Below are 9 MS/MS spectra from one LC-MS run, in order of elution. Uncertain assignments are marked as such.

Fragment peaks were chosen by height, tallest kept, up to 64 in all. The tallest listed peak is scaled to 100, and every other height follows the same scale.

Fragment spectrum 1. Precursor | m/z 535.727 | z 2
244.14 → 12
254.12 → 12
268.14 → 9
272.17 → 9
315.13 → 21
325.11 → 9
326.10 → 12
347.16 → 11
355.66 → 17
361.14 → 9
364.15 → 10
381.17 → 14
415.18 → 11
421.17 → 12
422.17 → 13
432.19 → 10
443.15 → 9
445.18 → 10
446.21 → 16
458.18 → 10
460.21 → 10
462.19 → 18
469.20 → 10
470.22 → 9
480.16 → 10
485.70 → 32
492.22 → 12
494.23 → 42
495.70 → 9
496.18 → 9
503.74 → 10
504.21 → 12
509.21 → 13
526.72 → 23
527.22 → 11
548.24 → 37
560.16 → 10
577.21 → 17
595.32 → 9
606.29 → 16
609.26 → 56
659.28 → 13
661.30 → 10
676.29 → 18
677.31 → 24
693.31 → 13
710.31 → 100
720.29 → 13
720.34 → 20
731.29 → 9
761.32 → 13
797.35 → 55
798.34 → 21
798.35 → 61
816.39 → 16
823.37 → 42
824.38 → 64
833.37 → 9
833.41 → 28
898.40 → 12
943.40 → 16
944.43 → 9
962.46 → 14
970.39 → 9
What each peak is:
- 347.16: y3
- 494.23: y4
- 609.26: y5
- 710.31: y6
- 355.66: y6++
- 797.35: y7
- 898.40: y8
- 361.14: b4
- 462.19: b5
- 577.21: b6
- 469.20: y9-H2O++
- 526.72: p-H2O++
- 527.22: p-NH3++
- 364.15: TDF internal
Peptide matches:
1. N(deam)GTSTDFDGR, probability 0.95

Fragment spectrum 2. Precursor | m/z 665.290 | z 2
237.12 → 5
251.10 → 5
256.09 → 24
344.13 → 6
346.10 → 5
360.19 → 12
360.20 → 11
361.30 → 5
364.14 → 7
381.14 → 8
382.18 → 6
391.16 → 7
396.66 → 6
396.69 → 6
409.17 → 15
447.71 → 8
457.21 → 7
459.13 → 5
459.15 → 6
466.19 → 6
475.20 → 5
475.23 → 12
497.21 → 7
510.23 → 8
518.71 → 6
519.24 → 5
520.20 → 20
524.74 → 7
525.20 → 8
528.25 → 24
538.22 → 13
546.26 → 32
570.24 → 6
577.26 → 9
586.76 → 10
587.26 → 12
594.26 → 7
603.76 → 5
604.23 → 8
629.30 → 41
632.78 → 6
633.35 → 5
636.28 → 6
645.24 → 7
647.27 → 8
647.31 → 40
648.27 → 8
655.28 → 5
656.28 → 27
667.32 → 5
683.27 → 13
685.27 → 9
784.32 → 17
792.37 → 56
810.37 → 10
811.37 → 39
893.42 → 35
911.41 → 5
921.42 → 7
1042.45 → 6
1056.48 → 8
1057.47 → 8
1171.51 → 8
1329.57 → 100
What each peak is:
- 360.20: y3
- 475.23: y4
- 546.26: y5
- 629.30: y6
- 792.37: y7
- 396.69: y7++
- 893.42: y8
- 1056.48: y9
- 1171.51: y10
- 538.22: b5
- 784.32: b7
- 457.21: y4-H2O
- 528.25: y5-H2O
- 577.26: y10-H2O++
- 256.09: b3-H2O
- 520.20: b5-H2O
- 683.27: b6-H2O
- 656.28: p-H2O++
- 1329.57: p
Peptide matches:
1. GTDYTYT(-h2o)ADGQR, probability 0.85

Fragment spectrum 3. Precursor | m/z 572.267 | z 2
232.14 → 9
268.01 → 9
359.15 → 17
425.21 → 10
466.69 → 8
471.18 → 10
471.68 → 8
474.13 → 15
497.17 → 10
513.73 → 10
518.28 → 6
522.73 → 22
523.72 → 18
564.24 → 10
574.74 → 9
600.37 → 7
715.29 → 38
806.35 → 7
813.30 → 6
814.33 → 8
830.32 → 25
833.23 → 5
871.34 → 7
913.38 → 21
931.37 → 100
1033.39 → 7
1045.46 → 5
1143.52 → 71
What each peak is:
- 715.29: y6
- 830.32: y7
- 931.37: y8
- 522.73: y9++
- 813.30: y7-NH3
- 513.73: y9-H2O++
- 1143.52: p
Peptide matches:
1. VLTDSDLDQ(deam)H, probability 0.60

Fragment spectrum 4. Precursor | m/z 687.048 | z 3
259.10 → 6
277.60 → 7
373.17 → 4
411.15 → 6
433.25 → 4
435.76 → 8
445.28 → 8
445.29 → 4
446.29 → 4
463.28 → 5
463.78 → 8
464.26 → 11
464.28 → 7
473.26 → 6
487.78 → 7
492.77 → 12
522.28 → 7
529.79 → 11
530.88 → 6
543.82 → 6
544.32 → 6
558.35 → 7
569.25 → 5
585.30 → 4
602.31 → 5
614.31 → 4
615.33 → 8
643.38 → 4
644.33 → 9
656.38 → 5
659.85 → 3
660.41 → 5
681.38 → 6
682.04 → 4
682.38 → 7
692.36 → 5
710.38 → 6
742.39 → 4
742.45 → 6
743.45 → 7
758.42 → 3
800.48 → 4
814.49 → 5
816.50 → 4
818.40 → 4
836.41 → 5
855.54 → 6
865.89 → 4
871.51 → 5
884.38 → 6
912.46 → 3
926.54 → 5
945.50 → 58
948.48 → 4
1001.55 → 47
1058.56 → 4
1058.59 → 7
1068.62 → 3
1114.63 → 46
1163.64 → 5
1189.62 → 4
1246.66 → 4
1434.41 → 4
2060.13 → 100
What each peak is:
- 445.28: y4
- 558.35: y5
- 945.50: y9
- 473.26: y9++
- 1058.59: y10
- 529.79: y10++
- 1189.62: y11
- 1246.66: y12
- 742.45: b7
- 435.76: b9++
- 1001.55: b10
- 1114.63: b11
- 615.33: b12++
- 464.26: y9-H2O++
- 492.77: b10-NH3++
- 692.36: b14-NH3++
- 742.39: b15-H2O++
- 948.48: b19-NH3++
- 681.38: p-NH3+++
- 373.17: GDTV internal
Peptide matches:
1. KKGDTVLAGMIN(deam)GNTIAQVK, probability 0.85

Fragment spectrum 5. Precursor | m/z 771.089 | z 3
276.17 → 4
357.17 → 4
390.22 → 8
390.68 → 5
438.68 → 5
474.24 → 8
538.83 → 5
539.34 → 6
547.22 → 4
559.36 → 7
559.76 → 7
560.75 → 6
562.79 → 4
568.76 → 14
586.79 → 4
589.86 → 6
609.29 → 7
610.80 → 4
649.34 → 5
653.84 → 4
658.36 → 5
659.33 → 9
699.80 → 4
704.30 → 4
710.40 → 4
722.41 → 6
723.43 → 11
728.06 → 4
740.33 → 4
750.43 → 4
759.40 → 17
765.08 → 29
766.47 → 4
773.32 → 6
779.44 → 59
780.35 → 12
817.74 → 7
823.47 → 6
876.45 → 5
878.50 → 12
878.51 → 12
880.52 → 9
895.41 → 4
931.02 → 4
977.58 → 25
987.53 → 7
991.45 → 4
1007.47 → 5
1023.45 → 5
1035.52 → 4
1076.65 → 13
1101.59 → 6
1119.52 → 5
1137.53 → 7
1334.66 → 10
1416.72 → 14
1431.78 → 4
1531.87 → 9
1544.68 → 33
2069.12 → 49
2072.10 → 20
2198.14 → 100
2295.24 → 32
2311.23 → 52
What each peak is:
- 559.36: y5
- 722.41: y6
- 779.44: y7
- 390.22: y7++
- 878.51: y8
- 977.58: y9
- 1076.65: y10
- 538.83: y10++
- 1531.87: y14
- 823.47: y15++
- 931.02: y17++
- 2198.14: y20
- 780.35: b7
- 1007.47: b9
- 1334.66: b12
- 878.50: y16-H2O++
- 2069.12: y19-H2O
- 1119.52: b10-NH3
- 1416.72: b13-NH3
- 765.08: p-H2O+++
- 2311.23: p
Peptide matches:
1. LQ(-nh3)PESQNLNEVVVVGYGVQKK, probability 0.30
2. LQPESQ(-nh3)NLNEVVVVGYGVQKK, probability 0.05

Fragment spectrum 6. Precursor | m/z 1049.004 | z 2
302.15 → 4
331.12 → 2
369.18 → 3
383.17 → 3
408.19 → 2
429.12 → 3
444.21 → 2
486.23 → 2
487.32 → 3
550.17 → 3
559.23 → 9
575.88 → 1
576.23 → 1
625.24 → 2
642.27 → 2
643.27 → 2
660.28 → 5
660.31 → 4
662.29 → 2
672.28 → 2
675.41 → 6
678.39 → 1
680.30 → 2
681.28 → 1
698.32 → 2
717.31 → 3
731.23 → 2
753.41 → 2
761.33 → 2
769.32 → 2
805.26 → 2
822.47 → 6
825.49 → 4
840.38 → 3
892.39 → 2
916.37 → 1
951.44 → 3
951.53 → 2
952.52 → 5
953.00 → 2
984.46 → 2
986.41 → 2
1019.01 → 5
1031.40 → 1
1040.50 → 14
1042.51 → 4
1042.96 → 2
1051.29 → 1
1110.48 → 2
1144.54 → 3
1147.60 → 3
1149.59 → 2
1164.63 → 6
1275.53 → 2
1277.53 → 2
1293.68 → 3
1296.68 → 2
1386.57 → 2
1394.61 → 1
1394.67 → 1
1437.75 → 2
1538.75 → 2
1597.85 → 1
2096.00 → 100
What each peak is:
- 487.32: y4
- 675.41: y6
- 822.47: y7
- 951.53: y8
- 1164.63: y10
- 1293.68: y11
- 1437.75: y13
- 1538.75: y14
- 444.21: b4
- 559.23: b5
- 660.28: b6
- 717.31: b7
- 1275.53: b12
- 1147.60: y10-NH3
- 642.27: b6-H2O
- 916.37: b9-NH3
- 1040.50: p-NH3++
Peptide matches:
1. LN(deam)NTDTGSENVEFTSNLIK, probability 0.50
2. LNN(deam)TDTGSENVEFTSNLIK, probability 0.45

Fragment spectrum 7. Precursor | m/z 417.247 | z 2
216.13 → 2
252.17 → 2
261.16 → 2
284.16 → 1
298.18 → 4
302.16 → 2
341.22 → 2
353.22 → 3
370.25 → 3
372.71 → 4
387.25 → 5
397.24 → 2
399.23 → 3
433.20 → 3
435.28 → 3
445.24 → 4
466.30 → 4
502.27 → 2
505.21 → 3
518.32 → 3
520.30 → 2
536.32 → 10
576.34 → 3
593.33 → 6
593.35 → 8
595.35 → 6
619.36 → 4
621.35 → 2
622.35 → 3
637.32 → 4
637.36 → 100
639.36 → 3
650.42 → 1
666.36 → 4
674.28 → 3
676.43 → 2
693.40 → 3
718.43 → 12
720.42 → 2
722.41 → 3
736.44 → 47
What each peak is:
- 435.28: y3
- 536.32: y4
- 637.36: y5
- 736.44: y6
- 298.18: b3
- 399.23: b4
- 619.36: y5-H2O
- 718.43: y6-H2O
Peptide matches:
1. PVTTLFR, probability 0.95

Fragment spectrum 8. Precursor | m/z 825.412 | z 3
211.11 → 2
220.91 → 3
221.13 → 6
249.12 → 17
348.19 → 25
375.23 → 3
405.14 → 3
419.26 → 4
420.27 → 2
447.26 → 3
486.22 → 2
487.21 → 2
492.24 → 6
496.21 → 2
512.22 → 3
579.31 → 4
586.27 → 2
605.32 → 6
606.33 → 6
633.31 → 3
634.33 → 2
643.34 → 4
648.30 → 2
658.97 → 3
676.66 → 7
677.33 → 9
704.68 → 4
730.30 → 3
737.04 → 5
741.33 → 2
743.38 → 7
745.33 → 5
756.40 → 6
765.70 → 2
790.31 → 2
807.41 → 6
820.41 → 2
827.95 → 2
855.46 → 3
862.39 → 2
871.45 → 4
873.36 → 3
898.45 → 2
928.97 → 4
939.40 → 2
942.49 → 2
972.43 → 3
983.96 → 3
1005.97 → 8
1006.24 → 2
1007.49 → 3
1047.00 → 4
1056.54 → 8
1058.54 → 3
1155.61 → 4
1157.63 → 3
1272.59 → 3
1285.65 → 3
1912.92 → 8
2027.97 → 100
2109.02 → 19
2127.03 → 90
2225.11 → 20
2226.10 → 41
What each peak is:
- 492.24: y4
- 605.32: y5
- 855.46: y7
- 942.49: y8
- 1056.54: y9
- 1155.61: y10
- 756.40: y13++
- 1912.92: y17
- 2027.97: y18
- 2127.03: y19
- 2226.10: y20
- 249.12: b2
- 348.19: b3
- 447.26: b4
- 862.39: b8
- 634.33: y11-NH3++
- 1005.97: y18-NH3++
- 2109.02: y19-H2O
- 221.13: a2
Peptide matches:
1. TFVVN(deam)GDQTNLEVNSIHLTESR, probability 0.65
2. TFVVNGDQ(deam)TNLEVNSIHLTESR, probability 0.20
3. TFVVNGDQTN(deam)LEVNSIHLTESR, probability 0.10

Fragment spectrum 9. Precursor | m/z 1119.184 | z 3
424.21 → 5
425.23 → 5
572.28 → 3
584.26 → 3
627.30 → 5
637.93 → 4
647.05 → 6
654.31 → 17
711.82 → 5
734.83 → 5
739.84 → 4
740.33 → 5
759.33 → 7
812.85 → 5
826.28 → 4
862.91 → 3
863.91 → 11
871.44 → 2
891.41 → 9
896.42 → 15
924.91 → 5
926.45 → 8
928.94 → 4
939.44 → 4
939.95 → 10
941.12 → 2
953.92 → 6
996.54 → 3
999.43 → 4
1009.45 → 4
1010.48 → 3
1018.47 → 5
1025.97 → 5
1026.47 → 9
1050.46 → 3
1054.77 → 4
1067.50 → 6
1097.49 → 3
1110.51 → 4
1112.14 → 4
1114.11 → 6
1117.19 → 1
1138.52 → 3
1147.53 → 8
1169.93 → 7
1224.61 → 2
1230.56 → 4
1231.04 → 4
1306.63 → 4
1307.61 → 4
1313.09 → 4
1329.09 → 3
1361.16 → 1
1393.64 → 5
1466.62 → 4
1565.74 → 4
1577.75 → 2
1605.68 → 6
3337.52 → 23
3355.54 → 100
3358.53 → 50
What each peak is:
- 424.21: y4
- 896.42: y8
- 1010.48: y9
- 1067.50: y10
- 1138.52: y11
- 1306.63: y13
- 739.84: y15++
- 1577.75: y16
- 862.91: y17++
- 627.30: b10++
- 939.44: b15++
- 1230.56: b22++
- 1050.46: y10-NH3
- 3355.54: p
Peptide matches:
1. LN(deam)YVNQNYKDYSQFVGDPAAGNPNNFYGGK, probability 0.25
2. LNYVNQN(deam)YKDYSQFVGDPAAGNPNNFYGGK, probability 0.20
3. LNYVN(deam)QNYKDYSQFVGDPAAGNPNNFYGGK, probability 0.20
4. LNYVNQ(deam)NYKDYSQFVGDPAAGNPNNFYGGK, probability 0.10

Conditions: organism=Flavobacterium johnsoniae. Conditions of this sample: medium: CYE medium. The proteins underwent trypsin digestion. The measurements were made on timsTOF Pro.